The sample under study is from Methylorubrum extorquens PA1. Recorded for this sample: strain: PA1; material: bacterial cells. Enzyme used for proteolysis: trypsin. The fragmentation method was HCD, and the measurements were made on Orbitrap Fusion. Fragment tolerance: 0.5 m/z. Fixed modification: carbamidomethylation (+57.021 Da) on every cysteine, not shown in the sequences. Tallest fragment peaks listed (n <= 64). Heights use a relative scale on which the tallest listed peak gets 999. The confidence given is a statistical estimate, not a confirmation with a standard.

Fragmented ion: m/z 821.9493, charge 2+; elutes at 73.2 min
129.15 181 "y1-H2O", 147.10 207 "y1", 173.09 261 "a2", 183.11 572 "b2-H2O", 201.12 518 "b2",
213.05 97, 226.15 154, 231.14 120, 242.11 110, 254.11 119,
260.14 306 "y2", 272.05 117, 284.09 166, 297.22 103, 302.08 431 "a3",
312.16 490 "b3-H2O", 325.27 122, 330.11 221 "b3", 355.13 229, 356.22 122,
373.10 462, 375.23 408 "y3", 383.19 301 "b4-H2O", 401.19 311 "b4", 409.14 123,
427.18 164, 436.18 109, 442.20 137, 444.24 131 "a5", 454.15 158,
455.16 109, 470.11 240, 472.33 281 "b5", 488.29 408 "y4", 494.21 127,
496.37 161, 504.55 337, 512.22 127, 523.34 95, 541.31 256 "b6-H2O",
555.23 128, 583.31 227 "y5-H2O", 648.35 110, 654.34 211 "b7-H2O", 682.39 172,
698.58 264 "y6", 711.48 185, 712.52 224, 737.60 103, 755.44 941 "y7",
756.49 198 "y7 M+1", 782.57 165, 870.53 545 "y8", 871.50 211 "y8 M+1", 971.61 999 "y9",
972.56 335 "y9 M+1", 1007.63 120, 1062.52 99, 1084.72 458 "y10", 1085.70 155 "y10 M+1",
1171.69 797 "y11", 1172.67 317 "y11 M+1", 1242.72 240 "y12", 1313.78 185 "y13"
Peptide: VTEAASLTDGPILDLK 99%
Modified residues: none; Formula: C72H123N17O26; Calculated mass: 1641.8825 Da; Mass error: +0.9 ppm; Intensity explained: 69%; Cleavages seen: 13 of 15; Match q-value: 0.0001; Measured neutral mass: 1641.884 Da; Order not shown by the fragments: V1-T2, P11-I12